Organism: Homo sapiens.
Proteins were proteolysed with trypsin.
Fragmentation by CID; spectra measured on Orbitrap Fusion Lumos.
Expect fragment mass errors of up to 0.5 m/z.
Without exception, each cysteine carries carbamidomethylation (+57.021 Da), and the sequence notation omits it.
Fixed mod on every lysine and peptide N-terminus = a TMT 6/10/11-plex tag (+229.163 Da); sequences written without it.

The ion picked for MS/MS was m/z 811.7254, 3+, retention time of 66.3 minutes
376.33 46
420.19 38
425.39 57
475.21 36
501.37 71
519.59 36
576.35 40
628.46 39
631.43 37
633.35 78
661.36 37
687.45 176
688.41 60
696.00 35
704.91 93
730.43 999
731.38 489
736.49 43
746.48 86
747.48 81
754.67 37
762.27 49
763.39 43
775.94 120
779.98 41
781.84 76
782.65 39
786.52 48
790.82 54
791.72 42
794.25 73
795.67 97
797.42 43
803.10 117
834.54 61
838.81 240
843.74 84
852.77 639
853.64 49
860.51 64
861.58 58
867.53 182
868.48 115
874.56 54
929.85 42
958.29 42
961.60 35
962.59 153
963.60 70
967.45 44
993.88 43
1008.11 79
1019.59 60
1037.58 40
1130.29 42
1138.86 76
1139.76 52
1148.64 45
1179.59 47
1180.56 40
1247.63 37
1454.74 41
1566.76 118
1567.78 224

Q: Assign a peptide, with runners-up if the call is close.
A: TGIGEFQGCGCGLHPGGVGSTR, 99%

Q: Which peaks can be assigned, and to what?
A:
420.19	y_4
501.37	b_3
576.35	y_6
633.35	y_7
687.45	b_5
688.41	b_5+i
730.43	y_8
731.38	y_8+i
736.49	y_15²⁺
834.54	b_6
843.74	b_14-H2O²⁺ or b_14-NH3²⁺
852.77	b_14²⁺
867.53	y_9
868.48	y_9+i
962.59	b_7
1019.59	b_8
1037.58	y_11
1130.29	b_21²⁺
1179.59	b_9
1566.76	b_13

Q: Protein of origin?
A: Isoform 5 of Zinc finger protein 74 (ZNF74, Q16587-5), residues 11 to 32.

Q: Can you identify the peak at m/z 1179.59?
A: mz=1179.59; ion=b_9; description=the first 9 residues (TGIGEFQGC), charge 1+

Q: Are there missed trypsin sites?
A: Zero missed sites.

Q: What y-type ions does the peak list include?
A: y4, y6, y7, y8, y9, y11 and y15.